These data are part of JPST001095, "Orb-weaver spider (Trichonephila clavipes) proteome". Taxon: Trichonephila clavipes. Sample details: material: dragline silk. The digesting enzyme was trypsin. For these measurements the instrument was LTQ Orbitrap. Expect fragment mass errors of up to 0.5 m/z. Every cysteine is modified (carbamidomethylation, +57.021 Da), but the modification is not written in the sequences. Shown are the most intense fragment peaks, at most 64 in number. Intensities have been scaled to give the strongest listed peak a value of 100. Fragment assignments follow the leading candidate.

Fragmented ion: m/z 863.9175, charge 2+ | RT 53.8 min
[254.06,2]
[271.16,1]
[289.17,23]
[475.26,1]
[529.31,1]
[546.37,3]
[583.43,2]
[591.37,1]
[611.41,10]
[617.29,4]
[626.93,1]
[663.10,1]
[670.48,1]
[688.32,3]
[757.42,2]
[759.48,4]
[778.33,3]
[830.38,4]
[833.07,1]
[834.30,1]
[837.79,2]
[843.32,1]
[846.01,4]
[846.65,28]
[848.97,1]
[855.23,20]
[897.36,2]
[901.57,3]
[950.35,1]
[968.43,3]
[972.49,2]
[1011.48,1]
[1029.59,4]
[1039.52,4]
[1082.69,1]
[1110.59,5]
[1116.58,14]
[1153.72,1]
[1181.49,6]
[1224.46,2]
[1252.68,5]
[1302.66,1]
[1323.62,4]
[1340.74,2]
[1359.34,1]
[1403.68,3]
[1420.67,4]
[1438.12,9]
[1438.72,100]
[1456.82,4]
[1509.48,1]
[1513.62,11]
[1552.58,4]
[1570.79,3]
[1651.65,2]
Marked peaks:
289.17: y3 +GGR
475.26: y5 +AD
546.37: y6 +A
617.29: y7 +A
688.32: y8 +A
759.48: y9 +A
830.38: y10 +A
901.57: y11 +A
1029.59: y13 +GA
1116.58: y14 +S
1456.82: y18
1513.62: y19 +G
611.41: b7
968.43: b12
1039.52: b13 +A
1110.59: b14 +A
1181.49: b15 +A
1252.68: b16 +A
1323.62: b17 +A
1438.72: b18 +D
1552.58: b20 +GG
1651.65: y20-H2O
254.06: b3-NH3
1420.67: b18-H2O
583.43: a7
855.23: p-H2O(2+)
Leading candidate: GRGPGGESGAAAAAAAADGGR
Certainty: 0.99
Precursor error: +3.6 ppm
Share of listed intensity explained: 76%
Backbone bonds with an ion: 14 of 20
Order taken from the database: G1-R2, P4-E7, G9-A10